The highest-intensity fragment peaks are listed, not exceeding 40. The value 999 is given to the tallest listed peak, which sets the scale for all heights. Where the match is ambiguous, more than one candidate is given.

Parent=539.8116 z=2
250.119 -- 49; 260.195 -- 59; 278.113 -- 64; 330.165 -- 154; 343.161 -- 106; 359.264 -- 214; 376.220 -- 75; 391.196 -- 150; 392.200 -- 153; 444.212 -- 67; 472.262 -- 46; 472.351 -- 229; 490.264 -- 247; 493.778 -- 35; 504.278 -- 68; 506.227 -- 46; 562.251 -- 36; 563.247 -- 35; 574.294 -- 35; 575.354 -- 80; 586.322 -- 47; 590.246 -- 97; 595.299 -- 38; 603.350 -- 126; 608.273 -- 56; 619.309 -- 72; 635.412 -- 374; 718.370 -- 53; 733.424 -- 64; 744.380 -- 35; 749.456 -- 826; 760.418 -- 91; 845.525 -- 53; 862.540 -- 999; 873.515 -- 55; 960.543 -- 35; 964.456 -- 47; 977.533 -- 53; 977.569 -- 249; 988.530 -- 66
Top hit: TDLNYIVLK - very strong, 99%
Mods: none
Formula: C50H83N11O15
Precursor error: +1.5 ppm
Bonds covered: 7 of 8
From protein: TonB-dependent receptor, plug (Fjoh_1438, A5FJZ8)
Residues: 84-92
Neutral mass: 1077.609 Da
Order not shown by the fragments: L8-K9
Peak annotations:
| m/z | ion |
|---|---|
| 250.119 | int NY-CO |
| 260.195 | y2 |
| 278.113 | int NY |
| 330.165 | b3 |
| 343.161 | int DLN |
| 359.264 | y3 |
| 391.196 | int LNY |
| 444.212 | b4 |
| 472.351 | y4 |
| 490.264 | int NYIV |
| 504.278 | int LNYI |
| 506.227 | int DLNY |
| 590.246 | b5-NH3 |
| 635.412 | y5 |
| 749.456 | y6 |
| 845.525 | y7-NH3 |
| 862.540 | y7 |
| 960.543 | y8-NH3 |
| 977.569 | y8 |

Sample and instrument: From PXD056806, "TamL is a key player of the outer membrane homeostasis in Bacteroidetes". Sample source (organism): Flavobacterium johnsoniae. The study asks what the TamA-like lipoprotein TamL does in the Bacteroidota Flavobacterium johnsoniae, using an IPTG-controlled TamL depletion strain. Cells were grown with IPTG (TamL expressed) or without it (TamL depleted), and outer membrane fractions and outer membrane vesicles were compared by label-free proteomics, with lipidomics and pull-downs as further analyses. The protein sample was treated with trypsin for digestion. Tandem mass spectra were obtained on timsTOF Pro.